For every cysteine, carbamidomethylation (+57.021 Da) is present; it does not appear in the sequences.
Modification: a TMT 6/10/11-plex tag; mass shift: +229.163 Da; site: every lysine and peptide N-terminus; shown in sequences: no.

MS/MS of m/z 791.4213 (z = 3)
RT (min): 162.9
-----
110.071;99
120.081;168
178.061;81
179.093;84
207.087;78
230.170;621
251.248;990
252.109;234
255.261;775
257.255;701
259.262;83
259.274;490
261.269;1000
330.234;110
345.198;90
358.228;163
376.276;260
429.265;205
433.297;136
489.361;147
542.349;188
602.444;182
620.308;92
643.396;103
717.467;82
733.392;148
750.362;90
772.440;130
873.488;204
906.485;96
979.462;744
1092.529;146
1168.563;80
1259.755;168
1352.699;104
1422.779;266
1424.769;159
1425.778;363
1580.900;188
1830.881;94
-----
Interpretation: QAITETFALFDSDRDGK
Est. probability: 0.99
Mods: only the fixed ones; Elemental formula: C99[13C]8H168N24[15N]2O34; Share of listed intensity explained: 25%; From protein: Calmodulin (MGAL_10B081745, A0A8B6DEW6); Protein positions: 14-30; Organism: Mytilus galloprovincialis; Precursor neutral mass: 2371.242 Da
Marked peaks: 230.17 = cleaved tag | 376.28 = y1+ | 429.27 = b2+ | 873.49 = b6+ | 542.35 = b3+ | 120.08 = Imm-F | 358.23 = b1+ | 433.30 = y2+ | 772.44 = b5+ | 330.23 = a1+ | 1352.70 = y10+ | 643.40 = b4+ | 906.49 = y6+

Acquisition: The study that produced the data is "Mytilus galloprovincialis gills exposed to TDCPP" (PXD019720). Sample source (organism): Mytilus galloprovincialis. Sample conditions: run type: fraction series; material: gills; mixed conditions: control, solvent control (acetone) and TDCPP 10 µg/L at 7 and 28 days; extract: high pH reversed-phase peptide fraction; fraction: fraction 5. The protein sample was treated with trypsin for digestion. Acquisition was done on LTQ Orbitrap Elite.